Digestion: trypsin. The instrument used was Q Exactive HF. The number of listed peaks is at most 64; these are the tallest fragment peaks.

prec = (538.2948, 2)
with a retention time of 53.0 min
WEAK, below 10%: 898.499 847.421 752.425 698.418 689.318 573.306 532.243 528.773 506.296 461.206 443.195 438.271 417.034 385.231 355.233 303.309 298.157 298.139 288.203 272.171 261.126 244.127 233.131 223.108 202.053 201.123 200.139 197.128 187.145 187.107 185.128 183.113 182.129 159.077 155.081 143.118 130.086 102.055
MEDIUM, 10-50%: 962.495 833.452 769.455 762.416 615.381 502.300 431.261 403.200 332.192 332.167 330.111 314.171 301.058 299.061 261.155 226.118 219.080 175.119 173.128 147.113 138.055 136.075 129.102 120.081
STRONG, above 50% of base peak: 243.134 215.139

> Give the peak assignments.
147.113 [y1 +K], 261.155 [y2 +N], 332.192 [y3 +A], 431.261 [y4 +V], 502.300 [y5 +A], 615.381 [y6 +L], 762.416 [y7 +M[Oxidation]], 833.452 [y8 +A], 962.495 [y9 +E], 243.134 [b2 +LE], 314.171 [b3 +A], 461.206 [b4 +M[Oxidation]], 129.102 [y1-H2O], 130.086 [y1-NH3], 244.127 [y2-NH3], 698.418 [y7-CH4SO], 769.455 [y8-CH4SO], 898.499 [y9-CH4SO], 443.195 [b4-H2O], 215.139 [a2], 506.296 [precursor-CH4SO^2], 185.128 [internal LA], 219.080 [internal AM[Oxidation]], 233.131 [internal M[Oxidation]L-CO], 261.126 [internal M[Oxidation]L], 355.233 [internal LAVA], 403.200 [internal AM[Oxidation]LA], 102.055 [Imm-E]

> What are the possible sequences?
{"LEAM[Oxidation]LAVANK": "99%"}

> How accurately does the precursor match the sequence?
Calculated m/z 538.2944 implies an error of +0.7 ppm.

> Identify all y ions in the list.
y1, y2, y3, y4, y5, y6, y7, y8 and y9.

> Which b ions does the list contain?
b2, b3 and b4.